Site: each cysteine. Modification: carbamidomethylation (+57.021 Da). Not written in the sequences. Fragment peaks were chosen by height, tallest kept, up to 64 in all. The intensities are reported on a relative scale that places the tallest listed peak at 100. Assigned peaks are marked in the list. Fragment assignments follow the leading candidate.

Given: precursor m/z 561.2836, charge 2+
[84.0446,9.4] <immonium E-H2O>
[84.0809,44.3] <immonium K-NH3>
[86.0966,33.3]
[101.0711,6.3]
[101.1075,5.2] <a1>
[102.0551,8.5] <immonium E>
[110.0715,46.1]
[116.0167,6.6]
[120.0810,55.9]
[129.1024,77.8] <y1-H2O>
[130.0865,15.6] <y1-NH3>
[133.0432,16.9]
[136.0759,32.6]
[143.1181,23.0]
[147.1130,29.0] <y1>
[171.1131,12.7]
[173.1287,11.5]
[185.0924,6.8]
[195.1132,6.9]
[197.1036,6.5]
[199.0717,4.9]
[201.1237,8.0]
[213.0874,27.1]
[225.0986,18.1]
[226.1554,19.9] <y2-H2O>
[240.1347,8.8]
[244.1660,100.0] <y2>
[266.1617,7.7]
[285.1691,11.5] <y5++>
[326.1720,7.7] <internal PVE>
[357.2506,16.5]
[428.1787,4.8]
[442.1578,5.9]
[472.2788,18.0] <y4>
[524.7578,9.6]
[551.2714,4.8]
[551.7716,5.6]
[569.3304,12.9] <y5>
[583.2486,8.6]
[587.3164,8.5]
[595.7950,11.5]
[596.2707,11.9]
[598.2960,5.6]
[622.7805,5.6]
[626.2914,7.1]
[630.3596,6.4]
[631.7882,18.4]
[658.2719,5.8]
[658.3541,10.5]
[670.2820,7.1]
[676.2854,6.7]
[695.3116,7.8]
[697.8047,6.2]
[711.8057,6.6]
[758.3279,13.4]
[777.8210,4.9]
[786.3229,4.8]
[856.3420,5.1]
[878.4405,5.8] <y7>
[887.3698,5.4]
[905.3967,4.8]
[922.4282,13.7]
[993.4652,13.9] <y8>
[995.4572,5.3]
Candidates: {"KN[+0.9840]KT[+79.9663]PVEPK": "99%"}
PTMs: deamidation on N2 and phosphorylation on T4
Monoisotopic mass: 1120.5529 Da
Intensity explained: 40%
Backbone bonds with an ion: 6 of 8
Precursor neutral mass: 1120.553 Da

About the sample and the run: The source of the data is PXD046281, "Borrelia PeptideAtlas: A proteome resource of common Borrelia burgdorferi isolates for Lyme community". Biological source: Borreliella burgdorferi. Sample conditions: run type: fraction series; strain: B31-5A4; extract: total proteome, high pH reversed-phase fractionation; fraction: fraction 11.